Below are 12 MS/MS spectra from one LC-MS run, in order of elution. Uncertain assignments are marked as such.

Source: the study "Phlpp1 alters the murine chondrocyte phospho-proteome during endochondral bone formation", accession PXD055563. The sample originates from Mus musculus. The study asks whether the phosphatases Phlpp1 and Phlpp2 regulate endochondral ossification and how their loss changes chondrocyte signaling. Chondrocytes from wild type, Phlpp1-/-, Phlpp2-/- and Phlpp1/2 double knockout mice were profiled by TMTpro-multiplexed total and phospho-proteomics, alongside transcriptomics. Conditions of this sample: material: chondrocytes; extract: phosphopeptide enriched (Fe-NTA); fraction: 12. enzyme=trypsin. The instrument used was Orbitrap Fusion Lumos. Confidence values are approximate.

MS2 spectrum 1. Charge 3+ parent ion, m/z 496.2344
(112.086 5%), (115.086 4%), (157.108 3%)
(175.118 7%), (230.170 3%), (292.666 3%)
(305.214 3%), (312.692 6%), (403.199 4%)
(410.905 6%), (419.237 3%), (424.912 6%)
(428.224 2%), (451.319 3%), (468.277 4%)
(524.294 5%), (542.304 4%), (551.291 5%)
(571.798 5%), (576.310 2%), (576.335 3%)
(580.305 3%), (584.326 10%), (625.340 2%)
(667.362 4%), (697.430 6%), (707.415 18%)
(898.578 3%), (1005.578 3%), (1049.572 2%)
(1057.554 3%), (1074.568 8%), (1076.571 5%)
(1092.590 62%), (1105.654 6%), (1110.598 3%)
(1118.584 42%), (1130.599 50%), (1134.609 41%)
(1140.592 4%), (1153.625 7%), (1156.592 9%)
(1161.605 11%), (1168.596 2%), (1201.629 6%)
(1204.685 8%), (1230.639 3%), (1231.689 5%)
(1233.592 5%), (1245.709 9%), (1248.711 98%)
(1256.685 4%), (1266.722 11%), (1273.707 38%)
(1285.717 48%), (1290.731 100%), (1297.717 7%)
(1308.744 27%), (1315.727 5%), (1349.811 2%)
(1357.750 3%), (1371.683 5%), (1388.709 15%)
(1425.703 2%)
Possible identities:
#1 [TMTpro]-YRT[Phospho]PSRS[Phospho]R	50%
#2 [TMTpro]-YRT[Phospho]PS[Phospho]RSR	40%
Peak labels, assuming the first: 112.086 imm(R-NH3), 157.108 y1-H2O+, 175.118 y1+, 292.666 y5-H3PO4++, 305.214 tag ion, 312.692 b2++, 403.199 b3++, 468.277 b1+, 584.326 y5-H3PO4+, 707.415 b3-H3PO4+

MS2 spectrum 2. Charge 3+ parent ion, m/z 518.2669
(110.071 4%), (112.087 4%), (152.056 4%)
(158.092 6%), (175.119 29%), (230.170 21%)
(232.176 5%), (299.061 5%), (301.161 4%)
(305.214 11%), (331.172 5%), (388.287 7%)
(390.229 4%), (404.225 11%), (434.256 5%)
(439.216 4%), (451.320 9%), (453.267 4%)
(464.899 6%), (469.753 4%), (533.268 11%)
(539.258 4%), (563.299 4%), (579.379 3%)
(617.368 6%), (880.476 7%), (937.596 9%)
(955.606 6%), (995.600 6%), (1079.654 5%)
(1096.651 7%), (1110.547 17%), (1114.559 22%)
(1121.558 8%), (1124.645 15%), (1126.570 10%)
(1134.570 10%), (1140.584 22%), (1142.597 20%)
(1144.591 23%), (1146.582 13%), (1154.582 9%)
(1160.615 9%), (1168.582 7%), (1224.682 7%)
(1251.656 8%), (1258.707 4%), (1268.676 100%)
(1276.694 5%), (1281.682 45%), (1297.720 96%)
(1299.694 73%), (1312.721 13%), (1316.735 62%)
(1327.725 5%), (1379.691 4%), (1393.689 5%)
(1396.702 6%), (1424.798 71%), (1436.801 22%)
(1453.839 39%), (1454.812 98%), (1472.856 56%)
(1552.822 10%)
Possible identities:
#1 [TMTpro]-EEK[TMTpro]ESS[Phospho]R	75%
#2 [TMTpro]-EEK[TMTpro]ES[Phospho]SR	15%
Peak labels, assuming the first: 112.087 imm(R-NH3), 158.092 y1-NH3+, 175.119 y1+, 305.214 tag ion, 331.172 y3-H3PO4+, 434.256 b1+, 563.299 b2+, 995.600 b3+, 1096.651 a4+, 1124.645 b4+

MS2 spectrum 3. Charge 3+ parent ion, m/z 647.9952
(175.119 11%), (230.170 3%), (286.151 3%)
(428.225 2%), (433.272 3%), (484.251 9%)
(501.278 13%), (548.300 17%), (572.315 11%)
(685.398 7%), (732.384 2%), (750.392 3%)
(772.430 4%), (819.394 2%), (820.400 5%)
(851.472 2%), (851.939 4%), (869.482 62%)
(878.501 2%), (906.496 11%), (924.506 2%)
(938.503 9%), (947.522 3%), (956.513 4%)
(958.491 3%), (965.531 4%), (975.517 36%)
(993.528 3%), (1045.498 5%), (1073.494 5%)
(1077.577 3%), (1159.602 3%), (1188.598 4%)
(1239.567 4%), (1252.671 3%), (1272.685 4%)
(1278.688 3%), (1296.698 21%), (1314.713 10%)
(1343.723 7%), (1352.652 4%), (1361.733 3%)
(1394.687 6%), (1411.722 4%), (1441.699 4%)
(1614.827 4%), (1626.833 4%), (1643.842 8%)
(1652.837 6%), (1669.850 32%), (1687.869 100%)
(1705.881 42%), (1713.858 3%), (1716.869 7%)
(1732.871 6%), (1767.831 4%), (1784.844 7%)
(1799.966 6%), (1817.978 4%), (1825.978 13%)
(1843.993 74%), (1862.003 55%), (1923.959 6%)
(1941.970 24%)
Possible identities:
#1 [TMTpro]-QDTTRS[Phospho]PSLAPTQR	98%
Mods: a TMTpro tag on the N-terminus and phosphorylation on S6
Peak labels: 175.119 y1+, 286.151 y2-NH3+, 433.272 b1+, 484.251 y4-NH3+, 501.278 y4+, 548.300 b2+, 572.315 y5+, 685.398 y6+, 732.384 b4-H2O+, 750.392 b4+, 772.430 y7+, 820.400 b12++, 851.472 y8-H2O+, 869.482 y8+, 878.501 a5+, 906.496 b5+, 938.503 y9-H3PO4+, 975.517 b6-H3PO4+, 1045.498 a6+, 1073.494 b6+, 1159.602 b8-H3PO4+, 1239.567 b8-H2O+, 1272.685 b9-H3PO4+, 1296.698 y12-H3PO4+, 1343.723 b10-H3PO4+, 1352.652 b9-H2O+, 1394.687 y12+, 1411.722 y13-H3PO4+, 1441.699 b10+, 1941.970 parent+

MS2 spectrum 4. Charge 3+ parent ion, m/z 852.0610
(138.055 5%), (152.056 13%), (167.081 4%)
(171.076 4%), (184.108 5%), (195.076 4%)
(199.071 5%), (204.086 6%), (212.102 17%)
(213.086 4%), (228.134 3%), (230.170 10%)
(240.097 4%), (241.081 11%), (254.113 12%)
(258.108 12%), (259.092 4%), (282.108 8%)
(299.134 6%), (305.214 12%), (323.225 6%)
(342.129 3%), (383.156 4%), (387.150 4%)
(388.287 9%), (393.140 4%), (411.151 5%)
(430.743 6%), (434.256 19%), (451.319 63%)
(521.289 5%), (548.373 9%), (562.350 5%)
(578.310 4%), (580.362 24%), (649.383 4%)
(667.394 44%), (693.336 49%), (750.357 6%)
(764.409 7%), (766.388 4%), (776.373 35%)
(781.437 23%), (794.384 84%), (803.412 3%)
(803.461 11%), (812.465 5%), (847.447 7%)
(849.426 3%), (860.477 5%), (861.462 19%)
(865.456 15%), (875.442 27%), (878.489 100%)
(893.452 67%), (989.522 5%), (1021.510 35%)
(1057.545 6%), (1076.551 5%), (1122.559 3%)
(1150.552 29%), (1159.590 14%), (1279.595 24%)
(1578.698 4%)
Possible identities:
#1 [TMTpro]-ESGDTVQEETS[Phospho]EPNSEK[TMTpro]	95%
Mods: a TMTpro tag on the N-terminus, phosphorylation on S11 and a TMTpro tag on K17
Peak labels: 184.108 int PN-CO, 212.102 int PN, 228.134 int VQ, 240.097 int QE-H2O, 241.081 int EE-H2O, 258.108 int QE, 259.092 int EE, 299.134 int PNS, 305.214 tag ion, 387.150 int QEE, 430.743 y5-H2O++, 434.256 b1+, 451.319 y1+, 521.289 b2+, 562.350 y2-H2O+, 578.310 b3+, 580.362 y2+, 649.383 y3-H2O+, 667.394 y3+, 693.336 b4+, 764.409 y4-NH3+, 766.388 a5+, 776.373 b5-H2O+, 781.437 y4+, 794.384 b5+, 860.477 y5-H2O+, 861.462 y5-NH3+, 865.456 a6+, 875.442 b6-H2O+, 878.489 y5+, 893.452 b6+, 989.522 y6-H2O+, 1021.510 b7+, 1076.551 y7-H3PO4+, 1122.559 a8+, 1150.552 b8+, 1279.595 b9+, 1578.698 b12-H3PO4+

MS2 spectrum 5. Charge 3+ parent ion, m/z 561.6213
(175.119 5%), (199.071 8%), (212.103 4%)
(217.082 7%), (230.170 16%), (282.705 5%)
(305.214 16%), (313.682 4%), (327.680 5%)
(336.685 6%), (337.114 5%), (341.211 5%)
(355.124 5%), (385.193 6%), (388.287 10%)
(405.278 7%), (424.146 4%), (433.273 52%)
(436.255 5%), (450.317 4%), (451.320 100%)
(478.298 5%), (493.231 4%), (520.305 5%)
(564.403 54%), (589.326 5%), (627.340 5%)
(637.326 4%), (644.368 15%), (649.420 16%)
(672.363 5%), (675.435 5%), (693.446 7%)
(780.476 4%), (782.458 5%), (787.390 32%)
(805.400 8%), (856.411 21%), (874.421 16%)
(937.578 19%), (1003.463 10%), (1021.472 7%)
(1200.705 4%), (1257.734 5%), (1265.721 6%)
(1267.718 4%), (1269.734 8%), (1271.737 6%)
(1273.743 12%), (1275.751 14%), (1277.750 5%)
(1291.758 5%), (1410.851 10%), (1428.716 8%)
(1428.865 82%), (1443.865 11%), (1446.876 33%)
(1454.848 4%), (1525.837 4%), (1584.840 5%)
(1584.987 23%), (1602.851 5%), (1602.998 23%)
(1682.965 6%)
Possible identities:
#1 [TMTpro]-QSS[Phospho]TDSELK[TMTpro]	85%
#2 [TMTpro]-QSST[Phospho]DSELK[TMTpro]	10%
Mods: a TMTpro tag on the N-terminus, phosphorylation on S3 and a TMTpro tag on K9
Peak labels, assuming the first: 282.705 y2++, 305.214 tag ion, 405.278 a1+, 433.273 b1+, 451.320 y1+, 520.305 b2+, 564.403 y2+, 589.326 b3-H3PO4+, 675.435 y3-H2O+, 693.446 y3+, 780.476 y4+, 805.400 b5-H3PO4+, 1021.472 b7-H3PO4+

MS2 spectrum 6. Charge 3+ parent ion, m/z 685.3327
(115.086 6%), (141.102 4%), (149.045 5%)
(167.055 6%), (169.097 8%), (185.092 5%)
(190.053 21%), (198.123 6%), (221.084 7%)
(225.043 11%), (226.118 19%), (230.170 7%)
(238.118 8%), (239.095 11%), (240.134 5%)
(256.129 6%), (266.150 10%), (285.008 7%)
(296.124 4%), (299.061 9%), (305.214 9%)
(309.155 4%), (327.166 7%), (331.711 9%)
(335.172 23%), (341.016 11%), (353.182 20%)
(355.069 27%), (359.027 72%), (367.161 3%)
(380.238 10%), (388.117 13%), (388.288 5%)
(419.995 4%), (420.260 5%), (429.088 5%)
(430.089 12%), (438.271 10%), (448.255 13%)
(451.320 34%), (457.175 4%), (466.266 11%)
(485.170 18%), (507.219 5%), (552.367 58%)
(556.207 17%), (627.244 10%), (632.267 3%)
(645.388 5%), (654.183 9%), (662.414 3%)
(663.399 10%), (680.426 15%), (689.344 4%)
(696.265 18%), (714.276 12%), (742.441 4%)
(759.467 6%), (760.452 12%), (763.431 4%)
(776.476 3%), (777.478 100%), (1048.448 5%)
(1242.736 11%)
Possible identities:
#1 [Acetyl]-M[Oxidation]ES[Phospho]PAASPPASLPQTK[TMTpro]	99%
Mods: acetylation on the N-terminus, oxidation on M1, phosphorylation on S3 and a TMTpro tag on K16
Peak labels: 141.102 int PA-CO, 169.097 int PA, 185.092 int SP, 190.053 b1+, 198.123 int PQ-CO, 226.118 int PQ, 238.118 int ASP-H2O, 240.134 int PAA, 256.129 int ASP, 266.150 int PPA, 305.214 tag ion, 309.155 int PQT-H2O, 327.166 int PQT, 331.711 y3-H2O++, 353.182 int ASPP, 380.238 y4-H2O++, 388.117 b3-H3PO4+, 451.320 y1+, 466.266 int PPASL, 485.170 b4-H3PO4+, 552.367 y2+, 556.207 b5-H3PO4+, 627.244 b6-H3PO4+, 654.183 b5+, 662.414 y3-H2O+, 663.399 y3-NH3+, 680.426 y3+, 714.276 b7-H3PO4+, 759.467 y4-H2O+, 760.452 y4-NH3+, 777.478 y4+, 1242.736 y9+

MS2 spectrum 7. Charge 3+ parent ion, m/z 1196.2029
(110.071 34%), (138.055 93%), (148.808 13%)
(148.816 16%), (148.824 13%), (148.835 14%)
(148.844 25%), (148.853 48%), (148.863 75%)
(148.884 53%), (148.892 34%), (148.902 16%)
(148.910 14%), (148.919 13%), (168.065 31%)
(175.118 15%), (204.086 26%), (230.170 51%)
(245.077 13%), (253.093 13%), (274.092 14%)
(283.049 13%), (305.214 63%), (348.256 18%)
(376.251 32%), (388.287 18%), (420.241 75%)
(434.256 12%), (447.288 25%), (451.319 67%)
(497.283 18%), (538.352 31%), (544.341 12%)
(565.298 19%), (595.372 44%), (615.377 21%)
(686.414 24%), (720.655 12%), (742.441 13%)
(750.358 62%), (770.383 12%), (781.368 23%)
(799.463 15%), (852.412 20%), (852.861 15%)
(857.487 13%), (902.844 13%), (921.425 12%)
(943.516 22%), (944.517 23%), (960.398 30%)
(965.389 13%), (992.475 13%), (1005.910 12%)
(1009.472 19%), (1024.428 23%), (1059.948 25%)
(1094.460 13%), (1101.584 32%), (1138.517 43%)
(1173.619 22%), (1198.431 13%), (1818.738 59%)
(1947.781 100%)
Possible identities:
#1 [TMTpro]-DSQDTSAEQSDHDDEVAS[Phospho]LASASGGFGSK[TMTpro]	45%
#2 [TMTpro]-DSQDTSAEQS[Phospho]DHDDEVASLASASGGFGSK[TMTpro]	40%
Peak labels, assuming the first: 110.071 imm(H), 305.214 tag ion, 420.241 b1+, 451.319 y1+, 538.352 y2+, 595.372 y3+, 742.441 y4+, 750.358 b4+, 799.463 y5+, 943.516 y7+, 944.517 y7+ isotope, 1009.472 b7+, 1101.584 y9+, 1138.517 b8+

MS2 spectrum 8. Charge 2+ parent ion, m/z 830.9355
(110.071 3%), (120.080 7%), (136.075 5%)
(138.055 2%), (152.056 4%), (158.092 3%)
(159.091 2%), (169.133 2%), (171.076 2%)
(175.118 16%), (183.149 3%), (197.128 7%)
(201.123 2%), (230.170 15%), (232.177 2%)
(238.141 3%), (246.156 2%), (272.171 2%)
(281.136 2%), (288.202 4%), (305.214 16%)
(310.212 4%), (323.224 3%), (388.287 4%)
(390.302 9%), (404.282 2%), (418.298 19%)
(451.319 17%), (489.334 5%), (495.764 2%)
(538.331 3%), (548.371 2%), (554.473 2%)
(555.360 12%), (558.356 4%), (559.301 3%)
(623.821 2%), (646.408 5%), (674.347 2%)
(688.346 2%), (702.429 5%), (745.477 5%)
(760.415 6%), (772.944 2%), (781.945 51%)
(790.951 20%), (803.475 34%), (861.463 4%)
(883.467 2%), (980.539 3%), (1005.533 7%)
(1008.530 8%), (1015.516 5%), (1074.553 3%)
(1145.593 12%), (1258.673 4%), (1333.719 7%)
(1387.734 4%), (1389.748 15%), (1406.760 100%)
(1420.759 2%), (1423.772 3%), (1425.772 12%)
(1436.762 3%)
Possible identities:
#1 [TMTpro]-LAS[Phospho]SDTFPVIAR	99%
Mods: a TMTpro tag on the N-terminus and phosphorylation on S3
Peak labels: 120.080 imm(F), 158.092 y1-NH3+, 175.118 y1+, 246.156 y2+, 305.214 tag ion, 310.212 int PVI, 390.302 a1+, 418.298 b1+, 489.334 b2+, 538.331 y5-NH3+, 555.360 y5+, 558.356 b3-H3PO4+, 702.429 y6+, 760.415 b5-H3PO4+, 781.945 parent-H3PO4++, 803.475 y7+, 861.463 b6-H3PO4+, 1005.533 y9+, 1008.530 b7-H3PO4+, 1074.553 y10-H3PO4+, 1145.593 y11-H3PO4+

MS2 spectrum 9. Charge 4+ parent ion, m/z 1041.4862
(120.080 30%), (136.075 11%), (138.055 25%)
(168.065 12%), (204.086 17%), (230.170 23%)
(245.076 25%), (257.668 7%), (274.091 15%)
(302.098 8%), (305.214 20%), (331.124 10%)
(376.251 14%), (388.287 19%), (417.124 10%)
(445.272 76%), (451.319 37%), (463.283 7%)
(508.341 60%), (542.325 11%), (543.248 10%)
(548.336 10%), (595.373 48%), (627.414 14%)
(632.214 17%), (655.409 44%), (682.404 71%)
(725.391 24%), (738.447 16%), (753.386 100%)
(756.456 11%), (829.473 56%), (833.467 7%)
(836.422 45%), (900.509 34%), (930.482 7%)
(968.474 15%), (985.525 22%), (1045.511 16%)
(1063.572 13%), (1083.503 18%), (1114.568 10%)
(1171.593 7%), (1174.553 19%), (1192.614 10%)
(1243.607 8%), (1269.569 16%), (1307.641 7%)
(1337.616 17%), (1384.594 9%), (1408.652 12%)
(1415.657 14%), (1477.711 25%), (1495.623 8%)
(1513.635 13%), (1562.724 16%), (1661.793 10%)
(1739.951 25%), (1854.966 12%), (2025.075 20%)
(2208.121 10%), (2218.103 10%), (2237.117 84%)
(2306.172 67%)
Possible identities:
#1 [TMTpro]-AS[Phospho]PITNDGEDEFVPS[Phospho]DGLDK[TMTpro]DEYAFSSGK[TMTpro]	99%
Mods: a TMTpro tag on the N-terminus, phosphorylation on S2, phosphorylation on S15, a TMTpro tag on K20 and a TMTpro tag on K29
Peak labels: 120.080 imm(F), 136.075 imm(Y), 245.076 int ED, 302.098 int DGE, 305.214 tag ion, 331.124 int TND, 376.251 b1+, 417.124 int DGED, 445.272 b2-H3PO4+, 451.319 y1+, 508.341 y2+, 542.325 b3-H3PO4+, 543.248 b2+, 548.336 int DK[TMTpro], 595.373 y3+, 655.409 b4-H3PO4+, 682.404 y4+, 725.391 a4+, 753.386 b4+, 756.456 b5-H3PO4+, 829.473 y5+, 836.422 b5-H2O+, 900.509 y6+, 968.474 b6+, 985.525 b7-H3PO4+, 1063.572 y7+, 1083.503 b7+, 1171.593 b9-H3PO4+, 1192.614 y8+, 1243.607 y17-NH3++, 1269.569 b9+, 1307.641 y9+, 1384.594 b10+, 1415.657 b11-H3PO4+, 1495.623 b11-H2O+, 1513.635 b11+, 1562.724 b12-H3PO4+, 1661.793 b13-H3PO4+, 1739.951 y10+, 1854.966 y11+, 2025.075 y13+, 2306.172 y16-H3PO4+

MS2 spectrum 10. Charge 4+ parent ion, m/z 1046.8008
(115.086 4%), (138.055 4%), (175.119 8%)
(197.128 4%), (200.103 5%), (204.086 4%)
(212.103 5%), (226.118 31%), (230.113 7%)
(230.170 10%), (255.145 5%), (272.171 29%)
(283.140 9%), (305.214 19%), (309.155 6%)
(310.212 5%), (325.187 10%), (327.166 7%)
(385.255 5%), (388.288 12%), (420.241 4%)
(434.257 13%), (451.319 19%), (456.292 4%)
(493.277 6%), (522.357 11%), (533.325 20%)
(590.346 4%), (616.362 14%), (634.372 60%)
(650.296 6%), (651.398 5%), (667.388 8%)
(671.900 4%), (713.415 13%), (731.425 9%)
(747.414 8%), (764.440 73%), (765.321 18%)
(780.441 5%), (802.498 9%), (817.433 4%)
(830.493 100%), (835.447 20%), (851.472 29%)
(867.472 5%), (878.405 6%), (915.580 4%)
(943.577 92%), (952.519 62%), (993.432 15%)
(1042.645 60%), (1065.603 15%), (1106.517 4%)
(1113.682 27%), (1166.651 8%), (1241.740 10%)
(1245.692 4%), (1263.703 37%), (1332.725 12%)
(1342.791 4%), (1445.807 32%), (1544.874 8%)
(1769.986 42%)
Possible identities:
#1 [TMTpro]-EVTPVLVAQTQSSGPQTSTTPQVLS[Phospho]PTITSPPNALPR	99%
Mods: a TMTpro tag on the N-terminus and phosphorylation on S25
Peak labels: 175.119 y1+, 197.128 int PV, 200.103 int AQ, 212.103 int PN, 226.118 int PQ, 230.113 int QT, 255.145 y2-NH3+, 272.171 y2+, 283.140 int GPQ, 305.214 tag ion, 309.155 int PPN, 310.212 int PVL, 325.187 int PQV, 327.166 int PQT, 385.255 y3+, 434.257 b1+, 456.292 y4+, 493.277 int PPNAL, 533.325 b2+, 616.362 b3-H2O+, 634.372 b3+, 667.388 y6+, 713.415 b4-H2O+, 731.425 b4+, 747.414 y7-NH3+, 764.440 y7+, 802.498 a5+, 830.493 b5+, 851.472 y8+, 915.580 a6+, 943.577 b6+, 952.519 y9+, 1042.645 b7+, 1065.603 y10+, 1113.682 b8+, 1166.651 y11+, 1241.740 b9+, 1245.692 y12-H2O+, 1263.703 y12+, 1332.725 y13-H3PO4+, 1342.791 b10+, 1445.807 y14-H3PO4+, 1544.874 y15-H3PO4+, 1769.986 y17-H3PO4+

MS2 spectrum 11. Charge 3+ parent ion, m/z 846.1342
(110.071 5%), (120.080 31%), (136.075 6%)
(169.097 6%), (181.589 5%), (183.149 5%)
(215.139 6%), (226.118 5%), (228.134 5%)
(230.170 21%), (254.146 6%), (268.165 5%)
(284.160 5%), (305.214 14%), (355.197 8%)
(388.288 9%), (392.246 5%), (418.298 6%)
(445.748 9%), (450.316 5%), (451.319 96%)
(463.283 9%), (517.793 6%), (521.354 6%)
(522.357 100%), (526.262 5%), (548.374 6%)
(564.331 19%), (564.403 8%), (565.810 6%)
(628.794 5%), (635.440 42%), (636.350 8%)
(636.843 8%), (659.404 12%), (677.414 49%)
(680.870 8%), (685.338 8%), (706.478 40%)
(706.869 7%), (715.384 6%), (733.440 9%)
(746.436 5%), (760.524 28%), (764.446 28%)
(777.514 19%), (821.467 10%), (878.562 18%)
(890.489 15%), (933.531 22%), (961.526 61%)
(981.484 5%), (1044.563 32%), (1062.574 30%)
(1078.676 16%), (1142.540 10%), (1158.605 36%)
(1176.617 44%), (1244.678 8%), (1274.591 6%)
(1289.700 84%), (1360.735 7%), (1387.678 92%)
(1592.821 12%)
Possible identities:
#1 [TMTpro]-SATISGS[Phospho]ATNLASLTAALAK[TMTpro]	99%
Mods: a TMTpro tag on the N-terminus, phosphorylation on S7 and a TMTpro tag on K20
Peak labels: 215.139 int TI, 228.134 int NL, 305.214 tag ion, 392.246 b1+, 451.319 y1+, 463.283 b2+, 522.357 y2+, 564.331 b3+, 635.440 y3+, 659.404 b4-H2O+, 677.414 b4+, 706.478 y4+, 746.436 b5-H2O+, 764.446 b5+, 777.514 y5+, 821.467 b6+, 878.562 y6+, 890.489 b7-H3PO4+, 961.526 b8-H3PO4+, 1062.574 b9-H3PO4+, 1078.676 y8+, 1142.540 b9-H2O+, 1176.617 b10-H3PO4+, 1274.591 b10+, 1289.700 b11-H3PO4+, 1360.735 b12-H3PO4+, 1387.678 b11+

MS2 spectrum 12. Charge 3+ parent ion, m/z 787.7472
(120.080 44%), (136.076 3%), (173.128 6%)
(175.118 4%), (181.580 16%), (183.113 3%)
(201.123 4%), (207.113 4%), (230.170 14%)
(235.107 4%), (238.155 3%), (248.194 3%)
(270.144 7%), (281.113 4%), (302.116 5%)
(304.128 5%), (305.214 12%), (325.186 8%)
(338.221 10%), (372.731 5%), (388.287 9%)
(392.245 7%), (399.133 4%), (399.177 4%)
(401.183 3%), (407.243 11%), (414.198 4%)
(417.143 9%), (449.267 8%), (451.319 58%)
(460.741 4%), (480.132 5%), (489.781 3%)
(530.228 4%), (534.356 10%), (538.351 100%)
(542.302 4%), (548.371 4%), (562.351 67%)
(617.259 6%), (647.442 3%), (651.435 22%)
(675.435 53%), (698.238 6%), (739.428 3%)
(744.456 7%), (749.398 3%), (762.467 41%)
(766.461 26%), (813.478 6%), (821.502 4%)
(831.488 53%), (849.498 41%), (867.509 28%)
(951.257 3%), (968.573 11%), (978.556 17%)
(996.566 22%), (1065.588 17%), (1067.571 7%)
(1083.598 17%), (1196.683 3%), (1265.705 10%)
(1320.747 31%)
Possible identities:
#1 [TMTpro]-SGLLSSFSLS[Phospho]MTDLSK[TMTpro]	99%
Mods: a TMTpro tag on the N-terminus, phosphorylation on S10 and a TMTpro tag on K16
Peak labels: 120.080 imm(F), 173.128 int LS-CO, 183.113 int LS-H2O, 201.123 int LS, 207.113 int SF-CO, 235.107 int SF, 305.214 tag ion, 392.245 b1+, 449.267 b2+, 451.319 y1+, 534.356 a3+, 538.351 y2+, 562.351 b3+, 647.442 a4+, 651.435 y3+, 675.435 b4+, 744.456 b5-H2O+, 762.467 b5+, 766.461 y4+, 821.502 a6+, 831.488 b6-H2O+, 849.498 b6+, 867.509 y5+, 968.573 a7+, 978.556 b7-H2O+, 996.566 b7+, 1065.588 b8-H2O+, 1067.571 y7-H3PO4+, 1083.598 b8+, 1196.683 b9+, 1265.705 b10-H3PO4+